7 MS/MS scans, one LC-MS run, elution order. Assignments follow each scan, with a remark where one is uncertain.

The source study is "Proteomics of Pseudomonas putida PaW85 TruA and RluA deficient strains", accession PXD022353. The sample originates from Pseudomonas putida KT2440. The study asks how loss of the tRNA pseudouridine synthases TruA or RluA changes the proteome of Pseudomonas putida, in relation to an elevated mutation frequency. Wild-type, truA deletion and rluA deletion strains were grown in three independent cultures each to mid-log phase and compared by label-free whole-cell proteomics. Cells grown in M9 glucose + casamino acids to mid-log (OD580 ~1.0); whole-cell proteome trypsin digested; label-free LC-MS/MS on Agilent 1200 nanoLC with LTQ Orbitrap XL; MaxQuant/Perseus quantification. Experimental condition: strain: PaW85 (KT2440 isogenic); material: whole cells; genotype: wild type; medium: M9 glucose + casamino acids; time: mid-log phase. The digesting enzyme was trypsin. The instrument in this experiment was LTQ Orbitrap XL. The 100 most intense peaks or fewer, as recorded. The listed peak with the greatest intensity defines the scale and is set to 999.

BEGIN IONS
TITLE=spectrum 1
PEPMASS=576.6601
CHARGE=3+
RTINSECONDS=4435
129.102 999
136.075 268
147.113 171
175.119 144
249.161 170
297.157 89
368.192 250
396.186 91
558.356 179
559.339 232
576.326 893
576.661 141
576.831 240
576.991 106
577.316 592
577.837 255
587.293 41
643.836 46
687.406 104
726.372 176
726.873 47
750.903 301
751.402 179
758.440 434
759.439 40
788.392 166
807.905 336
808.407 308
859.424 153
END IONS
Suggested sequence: KVTLLADKAGQAEVER, probability 0.90
Modified residues: none
Elemental formula: C74H130N22O25
Intensity explained: 18%
Annotated peaks:
m/z 750.903: y14++
m/z 751.402: y14++ 13C
m/z 788.392: y7
m/z 859.424: y8
m/z 175.119: y1
m/z 576.661: p+++
m/z 576.991: p+++ 13C
m/z 643.836: y12++
m/z 587.293: y11++

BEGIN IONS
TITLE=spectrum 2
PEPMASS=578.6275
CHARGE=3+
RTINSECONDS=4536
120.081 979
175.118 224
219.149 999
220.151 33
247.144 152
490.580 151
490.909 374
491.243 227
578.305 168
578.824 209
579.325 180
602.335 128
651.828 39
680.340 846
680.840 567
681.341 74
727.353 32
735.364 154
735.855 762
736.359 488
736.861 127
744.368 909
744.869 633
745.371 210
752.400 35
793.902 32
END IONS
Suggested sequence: FVQGTAYHIDEAARR, probability 0.90
Modified residues: none
Elemental formula: C76H116N24O23
Intensity explained: 84%
Annotated peaks:
m/z 219.149: a2
m/z 120.081: immonium F
m/z 744.368: y13++
m/z 680.340: y12++
m/z 735.855: y13-NH3++
m/z 744.869: y13++ 13C
m/z 680.840: y12++ 13C
m/z 736.359: y13-NH3++ 13C
m/z 175.118: y1
m/z 745.371: y13++ 13C2
m/z 735.364: y13-H2O++
m/z 247.144: b2
m/z 602.335: y5
m/z 736.861: y13-NH3++ 13C2
m/z 681.341: y12++ 13C2
m/z 651.828: y11++
m/z 220.151: a2 13C
m/z 793.902: y14++

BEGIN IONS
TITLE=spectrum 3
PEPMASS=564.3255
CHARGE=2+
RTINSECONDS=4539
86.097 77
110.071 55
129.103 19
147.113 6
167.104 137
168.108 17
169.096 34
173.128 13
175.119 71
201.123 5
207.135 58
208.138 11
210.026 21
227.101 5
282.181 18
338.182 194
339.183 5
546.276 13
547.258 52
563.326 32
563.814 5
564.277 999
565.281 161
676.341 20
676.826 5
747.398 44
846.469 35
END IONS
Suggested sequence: APIVAISGSNAK, probability 0.90
Modified residues: none
Elemental formula: C49H86N14O16
Intensity explained: 11%
Annotated peaks:
m/z 86.097: immonium L/I
m/z 747.398: y8
m/z 846.469: y9
m/z 169.096: b2
m/z 129.103: y1-H2O
m/z 282.181: b3
m/z 147.113: y1
m/z 201.123: y2-NH3

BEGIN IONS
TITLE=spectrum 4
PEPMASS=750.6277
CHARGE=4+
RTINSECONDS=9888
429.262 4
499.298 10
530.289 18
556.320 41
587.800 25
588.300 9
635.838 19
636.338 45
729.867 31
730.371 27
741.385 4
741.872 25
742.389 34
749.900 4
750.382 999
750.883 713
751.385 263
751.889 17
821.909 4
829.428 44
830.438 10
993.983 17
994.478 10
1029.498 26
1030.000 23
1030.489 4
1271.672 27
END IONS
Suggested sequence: TGRSPADRFIVEEPSTQDAISWGPINR, probability 0.90
Modified residues: none
Elemental formula: C130H203N39O43
Intensity explained: 11%
Annotated peaks:
m/z 829.428: y7
m/z 556.320: y5
m/z 742.389: y6
m/z 729.867: b13++
m/z 730.371: b13++ 13C
m/z 1029.498: b19++
m/z 1030.000: b19++ 13C
m/z 993.983: b18++
m/z 830.438: y7 13C
m/z 994.478: b18++ 13C
m/z 499.298: y4
m/z 821.909: b15++

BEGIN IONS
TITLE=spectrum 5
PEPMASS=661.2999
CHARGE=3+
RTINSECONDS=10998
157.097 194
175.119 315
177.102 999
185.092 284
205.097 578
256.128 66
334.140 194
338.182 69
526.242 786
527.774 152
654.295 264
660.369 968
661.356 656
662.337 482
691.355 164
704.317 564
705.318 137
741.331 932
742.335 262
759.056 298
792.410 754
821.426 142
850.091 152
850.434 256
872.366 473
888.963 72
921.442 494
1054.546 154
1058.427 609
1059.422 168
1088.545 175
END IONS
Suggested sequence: GFEFLTTQGEMSQGMYR, probability 0.99
Modified residues: none
Elemental formula: C86H128N22O28S2
Intensity explained: 48%
Annotated peaks:
m/z 177.102: a2
m/z 741.331: y6
m/z 526.242: y4
m/z 1058.427: y9
m/z 205.097: b2
m/z 872.366: y7
m/z 175.119: y1
m/z 654.295: y5
m/z 742.335: y6 13C
m/z 334.140: b3
m/z 1059.422: y9 13C
m/z 338.182: y2

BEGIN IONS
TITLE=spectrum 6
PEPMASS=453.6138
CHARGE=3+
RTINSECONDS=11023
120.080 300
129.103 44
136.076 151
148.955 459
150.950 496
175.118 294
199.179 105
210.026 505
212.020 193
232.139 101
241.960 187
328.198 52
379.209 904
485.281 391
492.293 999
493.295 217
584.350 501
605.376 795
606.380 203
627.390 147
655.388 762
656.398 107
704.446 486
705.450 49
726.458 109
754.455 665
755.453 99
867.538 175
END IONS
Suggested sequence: SRLQVAVLIFGR, probability 0.50; alternatively SRIQVAVLIFGR, probability 0.50
I/L variants: identical fragment masses.
Annotated peaks (first sequence):
m/z 492.293: y4
m/z 379.209: y3
m/z 605.376: y5
m/z 655.388: b6
m/z 754.455: b7
m/z 584.350: b5
m/z 704.446: y6
m/z 485.281: b4
m/z 120.080: immonium F
m/z 175.118: y1
m/z 493.295: y4 13C
m/z 606.380: y5 13C
m/z 867.538: b8
m/z 627.390: a6
m/z 726.458: a7
m/z 232.139: y2
m/z 755.453: b7 13C
m/z 328.198: b6++
m/z 705.450: y6 13C

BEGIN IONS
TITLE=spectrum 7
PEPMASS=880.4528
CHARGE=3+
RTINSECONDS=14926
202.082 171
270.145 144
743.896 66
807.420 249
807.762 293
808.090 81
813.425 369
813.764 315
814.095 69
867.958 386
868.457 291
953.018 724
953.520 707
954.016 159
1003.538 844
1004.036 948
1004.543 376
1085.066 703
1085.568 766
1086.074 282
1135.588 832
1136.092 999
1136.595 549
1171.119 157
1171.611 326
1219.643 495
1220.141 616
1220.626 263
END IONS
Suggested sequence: SNPATYTGIFTPIRELFSGVPESR, probability 0.45; alternatively SNPATYTGLFTPIRELFSGVPESR, probability 0.45
I/L variants: identical fragment masses.
Annotated peaks (first sequence):
m/z 1136.092: y20++ 13C
m/z 1004.036: y18++ 13C
m/z 1003.538: y18++
m/z 1135.588: y20++
m/z 1085.568: y19++ 13C
m/z 953.018: y17++
m/z 953.520: y17++ 13C
m/z 1085.066: y19++
m/z 1220.141: y22++ 13C
m/z 1136.595: y20++ 13C2
m/z 1219.643: y22++
m/z 867.958: y15++
m/z 1004.543: y18++ 13C2
m/z 813.425: y22+++
m/z 1171.611: y21++ 13C
m/z 813.764: y22+++ 13C
m/z 868.457: y15++ 13C
m/z 1086.074: y19++ 13C2
m/z 202.082: b2
m/z 954.016: y17++ 13C2
m/z 1171.119: y21++
m/z 270.145: PAT internal
m/z 814.095: y22+++ 13C2
m/z 743.896: y13++